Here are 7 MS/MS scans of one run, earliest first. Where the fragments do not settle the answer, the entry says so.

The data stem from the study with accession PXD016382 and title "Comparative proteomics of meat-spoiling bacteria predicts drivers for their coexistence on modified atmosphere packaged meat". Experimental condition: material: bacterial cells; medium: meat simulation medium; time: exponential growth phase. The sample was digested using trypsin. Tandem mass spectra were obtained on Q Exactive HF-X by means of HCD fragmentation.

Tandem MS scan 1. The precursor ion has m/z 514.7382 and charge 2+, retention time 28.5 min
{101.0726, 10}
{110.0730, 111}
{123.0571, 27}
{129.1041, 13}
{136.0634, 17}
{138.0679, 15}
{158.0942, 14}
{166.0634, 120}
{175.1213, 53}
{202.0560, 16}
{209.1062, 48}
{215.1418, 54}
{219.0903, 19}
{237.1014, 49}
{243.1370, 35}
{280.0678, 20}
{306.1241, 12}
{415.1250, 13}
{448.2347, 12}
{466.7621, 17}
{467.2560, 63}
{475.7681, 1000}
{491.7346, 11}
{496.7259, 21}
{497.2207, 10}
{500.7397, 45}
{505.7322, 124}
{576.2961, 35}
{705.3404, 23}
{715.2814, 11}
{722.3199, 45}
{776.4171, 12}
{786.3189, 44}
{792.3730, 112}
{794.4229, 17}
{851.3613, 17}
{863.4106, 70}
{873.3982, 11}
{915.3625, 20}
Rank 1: [Formyl]-HASEQSWR
Posterior probability: 0.90
Fragment annotation:
{101.0726, 10} = imm Q
{110.0730, 111} = imm H
{123.0571, 27} = ?
{129.1041, 13} = ?
{136.0634, 17} = ?
{138.0679, 15} = a1
{158.0942, 14} = y1-NH3
{166.0634, 120} = b1
{175.1213, 53} = y1
{202.0560, 16} = ?
{209.1062, 48} = a2
{215.1418, 54} = ?
{219.0903, 19} = b2-H2O
{237.1014, 49} = b2
{243.1370, 35} = ?
{280.0678, 20} = ?
{306.1241, 12} = b3-H2O
{415.1250, 13} = ?
{448.2347, 12} = y3
{466.7621, 17} = ?
{467.2560, 63} = ?
{475.7681, 1000} = ?
{491.7346, 11} = ?
{496.7259, 21} = ?
{497.2207, 10} = ?
{500.7397, 45} = ?
{505.7322, 124} = precursor-H2O^2+
{576.2961, 35} = y4
{705.3404, 23} = y5
{715.2814, 11} = ?
{722.3199, 45} = ?
{776.4171, 12} = ?
{786.3189, 44} = ?
{792.3730, 112} = y6
{794.4229, 17} = ?
{851.3613, 17} = ?
{863.4106, 70} = y7
{873.3982, 11} = ?
{915.3625, 20} = ?

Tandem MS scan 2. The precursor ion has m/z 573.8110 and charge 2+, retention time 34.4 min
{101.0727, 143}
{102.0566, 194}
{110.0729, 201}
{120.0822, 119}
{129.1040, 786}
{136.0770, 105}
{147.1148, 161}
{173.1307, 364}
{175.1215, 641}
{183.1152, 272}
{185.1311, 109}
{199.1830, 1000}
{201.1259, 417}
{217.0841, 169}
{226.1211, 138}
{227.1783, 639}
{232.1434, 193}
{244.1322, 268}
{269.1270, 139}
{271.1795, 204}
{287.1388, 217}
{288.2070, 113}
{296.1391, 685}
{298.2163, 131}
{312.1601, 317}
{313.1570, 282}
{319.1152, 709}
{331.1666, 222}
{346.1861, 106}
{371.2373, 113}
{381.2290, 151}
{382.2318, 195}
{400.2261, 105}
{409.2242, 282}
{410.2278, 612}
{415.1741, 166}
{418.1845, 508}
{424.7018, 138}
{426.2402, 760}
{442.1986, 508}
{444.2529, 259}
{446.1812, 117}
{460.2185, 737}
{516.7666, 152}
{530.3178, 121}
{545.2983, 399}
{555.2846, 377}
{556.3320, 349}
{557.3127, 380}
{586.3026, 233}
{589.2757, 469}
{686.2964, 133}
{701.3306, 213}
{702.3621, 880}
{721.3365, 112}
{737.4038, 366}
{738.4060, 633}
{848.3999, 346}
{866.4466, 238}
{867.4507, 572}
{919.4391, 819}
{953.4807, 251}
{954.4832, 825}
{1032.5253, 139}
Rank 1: ILAFDSHQSK picked at isotope +1
Posterior probability: 0.99
Fragment annotation:
{101.0727, 143} = imm Q
{102.0566, 194} = ?
{110.0729, 201} = imm H
{120.0822, 119} = imm F
{129.1040, 786} = y1-H2O
{136.0770, 105} = ?
{147.1148, 161} = y1
{173.1307, 364} = ?
{175.1215, 641} = ?
{183.1152, 272} = ?
{185.1311, 109} = ?
{199.1830, 1000} = a2
{201.1259, 417} = ?
{217.0841, 169} = ?
{226.1211, 138} = ?
{227.1783, 639} = b2
{232.1434, 193} = ?
{244.1322, 268} = ?
{269.1270, 139} = ?
{271.1795, 204} = ?
{287.1388, 217} = ?
{288.2070, 113} = ?
{296.1391, 685} = ?
{298.2163, 131} = b3
{312.1601, 317} = ?
{313.1570, 282} = ?
{319.1152, 709} = ?
{331.1666, 222} = ?
{346.1861, 106} = ?
{371.2373, 113} = ?
{381.2290, 151} = ?
{382.2318, 195} = ?
{400.2261, 105} = ?
{409.2242, 282} = ?
{410.2278, 612} = ?
{415.1741, 166} = ?
{418.1845, 508} = ?
{424.7018, 138} = y7^2+
{426.2402, 760} = ?
{442.1986, 508} = ?
{444.2529, 259} = ?
{446.1812, 117} = ?
{460.2185, 737} = y8^2+
{516.7666, 152} = y9^2+
{530.3178, 121} = ?
{545.2983, 399} = ?
{555.2846, 377} = ?
{556.3320, 349} = ?
{557.3127, 380} = ?
{586.3026, 233} = y5
{589.2757, 469} = ?
{686.2964, 133} = ?
{701.3306, 213} = y6
{702.3621, 880} = ?
{721.3365, 112} = ?
{737.4038, 366} = ?
{738.4060, 633} = ?
{848.3999, 346} = y7
{866.4466, 238} = ?
{867.4507, 572} = ?
{919.4391, 819} = y8
{953.4807, 251} = ?
{954.4832, 825} = ?
{1032.5253, 139} = y9

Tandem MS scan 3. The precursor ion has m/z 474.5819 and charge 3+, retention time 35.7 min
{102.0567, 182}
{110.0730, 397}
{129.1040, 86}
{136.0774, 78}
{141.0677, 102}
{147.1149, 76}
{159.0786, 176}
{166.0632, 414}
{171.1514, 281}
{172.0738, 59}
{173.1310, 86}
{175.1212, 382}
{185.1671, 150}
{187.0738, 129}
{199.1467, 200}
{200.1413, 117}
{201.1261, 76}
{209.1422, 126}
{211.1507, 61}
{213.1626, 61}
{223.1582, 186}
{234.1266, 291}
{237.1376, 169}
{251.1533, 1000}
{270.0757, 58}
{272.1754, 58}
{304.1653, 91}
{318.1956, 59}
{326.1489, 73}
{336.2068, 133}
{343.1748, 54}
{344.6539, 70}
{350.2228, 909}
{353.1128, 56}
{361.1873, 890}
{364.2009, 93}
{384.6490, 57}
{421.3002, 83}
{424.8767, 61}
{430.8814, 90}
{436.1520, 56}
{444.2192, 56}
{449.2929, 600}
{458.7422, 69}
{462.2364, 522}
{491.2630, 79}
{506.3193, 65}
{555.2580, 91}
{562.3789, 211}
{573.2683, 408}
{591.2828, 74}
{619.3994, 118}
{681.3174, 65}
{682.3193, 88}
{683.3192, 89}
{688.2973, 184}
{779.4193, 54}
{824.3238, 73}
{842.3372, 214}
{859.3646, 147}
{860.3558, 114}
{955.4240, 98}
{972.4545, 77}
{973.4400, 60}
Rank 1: IHVVLGN[Ammonia-loss]DETGER
Posterior probability: 0.40
Fragment annotation:
{102.0567, 182} = imm E
{110.0730, 397} = imm H
{129.1040, 86} = ?
{136.0774, 78} = ?
{141.0677, 102} = int TG-H2O
{147.1149, 76} = ?
{159.0786, 176} = int TG
{166.0632, 414} = ?
{171.1514, 281} = int VV-CO
{172.0738, 59} = ?
{173.1310, 86} = ?
{175.1212, 382} = y1
{185.1671, 150} = int VL-CO
{187.0738, 129} = int GE
{199.1467, 200} = int VV
{200.1413, 117} = ?
{201.1261, 76} = ?
{209.1422, 126} = int HV-CO
{211.1507, 61} = ?
{213.1626, 61} = int VL
{223.1582, 186} = a2
{234.1266, 291} = ?
{237.1376, 169} = int HV
{251.1533, 1000} = b2
{270.0757, 58} = int GN[Ammonia-loss]D
{272.1754, 58} = ?
{304.1653, 91} = y2
{318.1956, 59} = ?
{326.1489, 73} = ?
{336.2068, 133} = int HVV
{343.1748, 54} = y3-H2O
{344.6539, 70} = y6-H2O^2+
{350.2228, 909} = b3
{353.1128, 56} = ?
{361.1873, 890} = y3
{364.2009, 93} = ?
{384.6490, 57} = ?
{421.3002, 83} = a4
{424.8767, 61} = ?
{430.8814, 90} = ?
{436.1520, 56} = ?
{444.2192, 56} = ?
{449.2929, 600} = b4
{458.7422, 69} = ?
{462.2364, 522} = y4
{491.2630, 79} = ?
{506.3193, 65} = ?
{555.2580, 91} = ?
{562.3789, 211} = b5
{573.2683, 408} = y5-H2O
{591.2828, 74} = y5
{619.3994, 118} = b6
{681.3174, 65} = ?
{682.3193, 88} = ?
{683.3192, 89} = ?
{688.2973, 184} = y6-H2O
{779.4193, 54} = ?
{824.3238, 73} = ?
{842.3372, 214} = y8-H2O
{859.3646, 147} = ?
{860.3558, 114} = y8
{955.4240, 98} = y9-H2O
{972.4545, 77} = ?
{973.4400, 60} = y9

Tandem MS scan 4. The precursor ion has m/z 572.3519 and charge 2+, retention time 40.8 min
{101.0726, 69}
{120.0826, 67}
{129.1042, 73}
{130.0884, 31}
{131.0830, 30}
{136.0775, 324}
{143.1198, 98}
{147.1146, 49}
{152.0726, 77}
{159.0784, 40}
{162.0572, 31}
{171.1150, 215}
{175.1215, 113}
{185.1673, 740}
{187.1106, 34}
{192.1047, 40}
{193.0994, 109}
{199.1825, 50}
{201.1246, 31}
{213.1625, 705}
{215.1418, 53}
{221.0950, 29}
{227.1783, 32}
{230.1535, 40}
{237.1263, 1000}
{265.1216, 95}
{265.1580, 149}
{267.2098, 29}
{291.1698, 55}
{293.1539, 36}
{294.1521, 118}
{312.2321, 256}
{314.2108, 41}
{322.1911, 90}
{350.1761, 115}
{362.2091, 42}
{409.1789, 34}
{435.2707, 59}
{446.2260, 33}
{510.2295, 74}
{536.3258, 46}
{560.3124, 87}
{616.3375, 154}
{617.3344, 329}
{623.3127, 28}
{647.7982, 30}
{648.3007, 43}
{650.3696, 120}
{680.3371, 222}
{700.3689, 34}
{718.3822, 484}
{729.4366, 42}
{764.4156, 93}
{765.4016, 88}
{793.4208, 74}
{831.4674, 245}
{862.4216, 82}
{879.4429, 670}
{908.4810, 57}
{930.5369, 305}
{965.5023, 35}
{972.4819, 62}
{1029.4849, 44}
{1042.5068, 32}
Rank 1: LVVITGPTASGK picked at isotope +1
Posterior probability: 0.99
Fragment annotation:
{101.0726, 69} = ?
{120.0826, 67} = ?
{129.1042, 73} = y1-H2O
{130.0884, 31} = y1-NH3
{131.0830, 30} = ?
{136.0775, 324} = ?
{143.1198, 98} = ?
{147.1146, 49} = y1
{152.0726, 77} = ?
{159.0784, 40} = ?
{162.0572, 31} = ?
{171.1150, 215} = ?
{175.1215, 113} = ?
{185.1673, 740} = a2
{187.1106, 34} = y2-NH3
{192.1047, 40} = ?
{193.0994, 109} = ?
{199.1825, 50} = ?
{201.1246, 31} = ?
{213.1625, 705} = b2
{215.1418, 53} = ?
{221.0950, 29} = ?
{227.1783, 32} = ?
{230.1535, 40} = ?
{237.1263, 1000} = ?
{265.1216, 95} = ?
{265.1580, 149} = ?
{267.2098, 29} = ?
{291.1698, 55} = y3
{293.1539, 36} = ?
{294.1521, 118} = ?
{312.2321, 256} = b3
{314.2108, 41} = int VIT
{322.1911, 90} = ?
{350.1761, 115} = ?
{362.2091, 42} = y4
{409.1789, 34} = ?
{435.2707, 59} = ?
{446.2260, 33} = y5-NH3
{510.2295, 74} = ?
{536.3258, 46} = ?
{560.3124, 87} = y6
{616.3375, 154} = ?
{617.3344, 329} = y7
{623.3127, 28} = ?
{647.7982, 30} = ?
{648.3007, 43} = ?
{650.3696, 120} = ?
{680.3371, 222} = ?
{700.3689, 34} = y8-H2O
{718.3822, 484} = y8
{729.4366, 42} = ?
{764.4156, 93} = ?
{765.4016, 88} = ?
{793.4208, 74} = ?
{831.4674, 245} = y9
{862.4216, 82} = ?
{879.4429, 670} = ?
{908.4810, 57} = ?
{930.5369, 305} = y10
{965.5023, 35} = ?
{972.4819, 62} = ?
{1029.4849, 44} = ?
{1042.5068, 32} = ?

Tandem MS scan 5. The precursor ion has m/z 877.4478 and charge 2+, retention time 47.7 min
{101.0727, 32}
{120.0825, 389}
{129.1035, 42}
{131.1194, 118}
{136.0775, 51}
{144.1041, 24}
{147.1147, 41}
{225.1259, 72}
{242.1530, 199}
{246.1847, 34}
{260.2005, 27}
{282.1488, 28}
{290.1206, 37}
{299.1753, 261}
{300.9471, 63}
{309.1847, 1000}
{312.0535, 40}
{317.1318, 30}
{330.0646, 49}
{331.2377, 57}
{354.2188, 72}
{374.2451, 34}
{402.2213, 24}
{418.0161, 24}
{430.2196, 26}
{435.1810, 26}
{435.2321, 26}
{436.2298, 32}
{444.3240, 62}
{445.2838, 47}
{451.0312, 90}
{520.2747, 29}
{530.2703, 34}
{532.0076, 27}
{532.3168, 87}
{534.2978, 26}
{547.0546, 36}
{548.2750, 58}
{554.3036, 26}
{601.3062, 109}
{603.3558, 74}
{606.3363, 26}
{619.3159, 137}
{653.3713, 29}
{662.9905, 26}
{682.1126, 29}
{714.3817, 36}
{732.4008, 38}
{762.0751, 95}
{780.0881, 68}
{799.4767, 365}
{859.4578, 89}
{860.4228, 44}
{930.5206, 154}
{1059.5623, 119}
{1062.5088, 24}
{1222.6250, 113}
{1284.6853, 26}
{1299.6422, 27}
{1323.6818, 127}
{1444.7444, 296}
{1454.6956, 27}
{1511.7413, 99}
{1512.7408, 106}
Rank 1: LQGMTYEMPVASAQVK picked at isotope +1
Posterior probability: 0.99
Fragment annotation:
{101.0727, 32} = imm Q
{120.0825, 389} = ?
{129.1035, 42} = y1-H2O
{131.1194, 118} = ?
{136.0775, 51} = imm Y
{144.1041, 24} = ?
{147.1147, 41} = y1
{225.1259, 72} = b2-NH3
{242.1530, 199} = b2
{246.1847, 34} = y2
{260.2005, 27} = ?
{282.1488, 28} = b3-NH3
{290.1206, 37} = int GMT
{299.1753, 261} = b3
{300.9471, 63} = ?
{309.1847, 1000} = ?
{312.0535, 40} = ?
{317.1318, 30} = int QGM
{330.0646, 49} = ?
{331.2377, 57} = ?
{354.2188, 72} = ?
{374.2451, 34} = y3
{402.2213, 24} = a4
{418.0161, 24} = ?
{430.2196, 26} = b4
{435.1810, 26} = ?
{435.2321, 26} = ?
{436.2298, 32} = ?
{444.3240, 62} = ?
{445.2838, 47} = y4
{451.0312, 90} = ?
{520.2747, 29} = ?
{530.2703, 34} = ?
{532.0076, 27} = ?
{532.3168, 87} = y5
{534.2978, 26} = ?
{547.0546, 36} = ?
{548.2750, 58} = ?
{554.3036, 26} = int PVASAQ
{601.3062, 109} = ?
{603.3558, 74} = y6
{606.3363, 26} = ?
{619.3159, 137} = ?
{653.3713, 29} = ?
{662.9905, 26} = ?
{682.1126, 29} = ?
{714.3817, 36} = ?
{732.4008, 38} = ?
{762.0751, 95} = ?
{780.0881, 68} = ?
{799.4767, 365} = y8
{859.4578, 89} = ?
{860.4228, 44} = ?
{930.5206, 154} = y9
{1059.5623, 119} = y10
{1062.5088, 24} = ?
{1222.6250, 113} = y11
{1284.6853, 26} = ?
{1299.6422, 27} = ?
{1323.6818, 127} = y12
{1444.7444, 296} = ?
{1454.6956, 27} = ?
{1511.7413, 99} = y14
{1512.7408, 106} = y14 M+1

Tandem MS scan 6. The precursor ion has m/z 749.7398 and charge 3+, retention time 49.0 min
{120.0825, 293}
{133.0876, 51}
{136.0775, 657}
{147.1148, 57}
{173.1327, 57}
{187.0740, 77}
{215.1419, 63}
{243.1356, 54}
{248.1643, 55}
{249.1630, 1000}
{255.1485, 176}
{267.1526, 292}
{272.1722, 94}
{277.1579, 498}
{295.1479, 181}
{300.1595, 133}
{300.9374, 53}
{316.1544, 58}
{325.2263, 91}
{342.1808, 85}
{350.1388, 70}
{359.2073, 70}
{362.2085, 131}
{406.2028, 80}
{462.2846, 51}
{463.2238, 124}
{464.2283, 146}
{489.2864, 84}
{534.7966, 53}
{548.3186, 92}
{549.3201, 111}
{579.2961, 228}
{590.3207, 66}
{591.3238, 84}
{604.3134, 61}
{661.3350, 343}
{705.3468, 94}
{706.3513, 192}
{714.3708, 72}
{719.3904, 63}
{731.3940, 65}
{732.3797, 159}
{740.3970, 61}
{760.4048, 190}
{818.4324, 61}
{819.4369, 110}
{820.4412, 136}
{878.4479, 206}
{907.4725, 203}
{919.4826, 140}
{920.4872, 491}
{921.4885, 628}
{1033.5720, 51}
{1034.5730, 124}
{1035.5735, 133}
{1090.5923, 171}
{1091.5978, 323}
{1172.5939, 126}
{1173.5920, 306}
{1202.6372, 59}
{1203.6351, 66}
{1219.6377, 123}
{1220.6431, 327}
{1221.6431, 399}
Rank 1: VVNKIEAAGGEASLFVGDVQSR picked at isotope +1
Posterior probability: 0.90
Fragment annotation:
{120.0825, 293} = imm F
{133.0876, 51} = ?
{136.0775, 657} = ?
{147.1148, 57} = ?
{173.1327, 57} = ?
{187.0740, 77} = ?
{215.1419, 63} = ?
{243.1356, 54} = ?
{248.1643, 55} = ?
{249.1630, 1000} = ?
{255.1485, 176} = ?
{267.1526, 292} = ?
{272.1722, 94} = ?
{277.1579, 498} = ?
{295.1479, 181} = ?
{300.1595, 133} = ?
{300.9374, 53} = ?
{316.1544, 58} = ?
{325.2263, 91} = ?
{342.1808, 85} = ?
{350.1388, 70} = ?
{359.2073, 70} = ?
{362.2085, 131} = ?
{406.2028, 80} = ?
{462.2846, 51} = ?
{463.2238, 124} = ?
{464.2283, 146} = ?
{489.2864, 84} = y4
{534.7966, 53} = b11^2+
{548.3186, 92} = ?
{549.3201, 111} = ?
{579.2961, 228} = ?
{590.3207, 66} = ?
{591.3238, 84} = ?
{604.3134, 61} = y5
{661.3350, 343} = y6
{705.3468, 94} = ?
{706.3513, 192} = ?
{714.3708, 72} = ?
{719.3904, 63} = ?
{731.3940, 65} = ?
{732.3797, 159} = ?
{740.3970, 61} = ?
{760.4048, 190} = y7
{818.4324, 61} = ?
{819.4369, 110} = ?
{820.4412, 136} = ?
{878.4479, 206} = ?
{907.4725, 203} = y8
{919.4826, 140} = ?
{920.4872, 491} = b19-NH3^2+
{921.4885, 628} = ?
{1033.5720, 51} = ?
{1034.5730, 124} = ?
{1035.5735, 133} = ?
{1090.5923, 171} = ?
{1091.5978, 323} = ?
{1172.5939, 126} = ?
{1173.5920, 306} = ?
{1202.6372, 59} = ?
{1203.6351, 66} = ?
{1219.6377, 123} = ?
{1220.6431, 327} = ?
{1221.6431, 399} = ?

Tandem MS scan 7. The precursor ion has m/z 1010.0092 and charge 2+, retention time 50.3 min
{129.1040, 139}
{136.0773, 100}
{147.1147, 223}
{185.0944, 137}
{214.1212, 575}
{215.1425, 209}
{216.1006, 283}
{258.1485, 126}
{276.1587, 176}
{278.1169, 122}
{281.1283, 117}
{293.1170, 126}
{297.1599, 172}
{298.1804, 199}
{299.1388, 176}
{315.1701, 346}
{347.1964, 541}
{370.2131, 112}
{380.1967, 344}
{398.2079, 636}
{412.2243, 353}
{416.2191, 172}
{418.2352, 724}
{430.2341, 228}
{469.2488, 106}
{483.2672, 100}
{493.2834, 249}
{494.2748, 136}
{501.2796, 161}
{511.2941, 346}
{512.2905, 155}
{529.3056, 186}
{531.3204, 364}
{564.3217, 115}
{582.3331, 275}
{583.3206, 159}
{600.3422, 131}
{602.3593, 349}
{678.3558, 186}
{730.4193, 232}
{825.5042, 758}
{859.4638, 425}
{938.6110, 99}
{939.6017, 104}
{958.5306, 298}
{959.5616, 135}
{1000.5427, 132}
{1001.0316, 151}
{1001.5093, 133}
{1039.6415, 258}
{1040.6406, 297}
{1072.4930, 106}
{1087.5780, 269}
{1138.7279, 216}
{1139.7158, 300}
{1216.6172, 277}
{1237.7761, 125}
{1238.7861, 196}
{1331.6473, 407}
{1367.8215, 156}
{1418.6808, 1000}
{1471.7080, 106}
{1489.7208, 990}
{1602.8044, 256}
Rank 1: VNTTLASDEEVEQALAAEK picked at isotope +1
Posterior probability: 0.99
Fragment annotation:
{129.1040, 139} = y1-H2O
{136.0773, 100} = ?
{147.1147, 223} = y1
{185.0944, 137} = ?
{214.1212, 575} = b2
{215.1425, 209} = int TL
{216.1006, 283} = int NT
{258.1485, 126} = y2-H2O
{276.1587, 176} = y2
{278.1169, 122} = ?
{281.1283, 117} = ?
{293.1170, 126} = ?
{297.1599, 172} = b3-H2O
{298.1804, 199} = ?
{299.1388, 176} = ?
{315.1701, 346} = b3
{347.1964, 541} = y3
{370.2131, 112} = ?
{380.1967, 344} = ?
{398.2079, 636} = b4-H2O
{412.2243, 353} = ?
{416.2191, 172} = b4
{418.2352, 724} = y4
{430.2341, 228} = int NTTL
{469.2488, 106} = ?
{483.2672, 100} = ?
{493.2834, 249} = ?
{494.2748, 136} = ?
{501.2796, 161} = ?
{511.2941, 346} = b5-H2O
{512.2905, 155} = ?
{529.3056, 186} = b5
{531.3204, 364} = y5
{564.3217, 115} = ?
{582.3331, 275} = b6-H2O
{583.3206, 159} = b6-NH3
{600.3422, 131} = b6
{602.3593, 349} = y6
{678.3558, 186} = ?
{730.4193, 232} = y7
{825.5042, 758} = ?
{859.4638, 425} = y8
{938.6110, 99} = ?
{939.6017, 104} = ?
{958.5306, 298} = y9
{959.5616, 135} = ?
{1000.5427, 132} = ?
{1001.0316, 151} = ?
{1001.5093, 133} = ?
{1039.6415, 258} = ?
{1040.6406, 297} = ?
{1072.4930, 106} = ?
{1087.5780, 269} = y10
{1138.7279, 216} = ?
{1139.7158, 300} = ?
{1216.6172, 277} = y11
{1237.7761, 125} = ?
{1238.7861, 196} = ?
{1331.6473, 407} = y12
{1367.8215, 156} = ?
{1418.6808, 1000} = y13
{1471.7080, 106} = y14-H2O
{1489.7208, 990} = y14
{1602.8044, 256} = y15